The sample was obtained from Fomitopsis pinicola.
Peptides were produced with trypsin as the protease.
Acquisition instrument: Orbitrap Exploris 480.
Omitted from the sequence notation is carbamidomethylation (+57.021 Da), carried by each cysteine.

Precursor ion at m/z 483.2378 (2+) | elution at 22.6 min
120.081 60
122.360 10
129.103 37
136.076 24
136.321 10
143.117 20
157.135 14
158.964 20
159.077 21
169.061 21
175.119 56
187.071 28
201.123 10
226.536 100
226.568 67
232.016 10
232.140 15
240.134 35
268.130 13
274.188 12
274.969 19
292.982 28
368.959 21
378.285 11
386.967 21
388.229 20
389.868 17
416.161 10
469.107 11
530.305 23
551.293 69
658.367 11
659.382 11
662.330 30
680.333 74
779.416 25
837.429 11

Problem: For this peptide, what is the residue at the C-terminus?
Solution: Arginine [R].

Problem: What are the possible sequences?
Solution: {"EGVEYNVR": "99%"}

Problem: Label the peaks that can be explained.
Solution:
175.119  y1
274.188  y2
388.229  y3
551.293  y4
680.333  y5
779.416  y6
187.071  b2
662.330  y5-H2O
169.061  b2-H2O
268.130  b3-H2O
159.077  a2
136.076  Imm-Y